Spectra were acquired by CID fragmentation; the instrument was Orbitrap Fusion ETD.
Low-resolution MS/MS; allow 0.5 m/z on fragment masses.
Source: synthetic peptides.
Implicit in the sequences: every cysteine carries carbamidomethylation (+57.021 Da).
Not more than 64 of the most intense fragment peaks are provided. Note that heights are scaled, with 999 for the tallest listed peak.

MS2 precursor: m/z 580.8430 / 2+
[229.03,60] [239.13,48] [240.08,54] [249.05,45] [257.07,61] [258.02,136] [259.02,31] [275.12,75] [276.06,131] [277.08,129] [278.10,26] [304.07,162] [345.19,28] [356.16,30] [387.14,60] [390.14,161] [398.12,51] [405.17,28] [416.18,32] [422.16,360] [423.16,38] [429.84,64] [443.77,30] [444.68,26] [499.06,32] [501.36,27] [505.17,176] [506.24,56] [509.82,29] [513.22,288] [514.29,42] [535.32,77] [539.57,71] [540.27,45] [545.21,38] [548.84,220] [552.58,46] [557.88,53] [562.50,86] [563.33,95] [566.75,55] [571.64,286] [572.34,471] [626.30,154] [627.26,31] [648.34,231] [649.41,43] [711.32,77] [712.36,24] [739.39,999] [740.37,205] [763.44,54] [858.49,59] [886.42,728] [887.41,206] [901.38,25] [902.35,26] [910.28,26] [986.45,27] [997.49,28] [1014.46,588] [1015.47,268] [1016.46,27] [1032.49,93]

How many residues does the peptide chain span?
Its length is 10 residues.

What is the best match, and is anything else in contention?
  AAVRDLIFQK | very high

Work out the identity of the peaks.
275.12 is y2, 422.16 is y3, 535.32 is y4, 648.34 is y5, 763.44 is y6, 509.82 is y8^2+, 398.12 is b4, 513.22 is b5, 626.30 is b6, 739.39 is b7, 886.42 is b8, 1014.46 is b9, 258.02 is y2-NH3, 405.17 is y3-NH3, 901.38 is y7-H2O, 997.49 is b9-NH3, 858.49 is a8, 571.64 is precursor-H2O^2+, 423.16 is y3 isotope, 514.29 is b5 isotope, 627.26 is b6 isotope, 649.41 is y5 isotope, 740.37 is b7 isotope, 887.41 is b8 isotope, 1015.47 is b9 isotope

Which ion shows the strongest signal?
The identity of the m/z 739.39 peak is b7: the first 7 residues (AAVRDLI), charge 1+.

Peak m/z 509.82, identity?
mz=509.82; ion=y8^2+; description=the last 8 residues (VRDLIFQK), charge 2+

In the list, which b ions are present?
b4, b5, b6, b7, b8 and b9.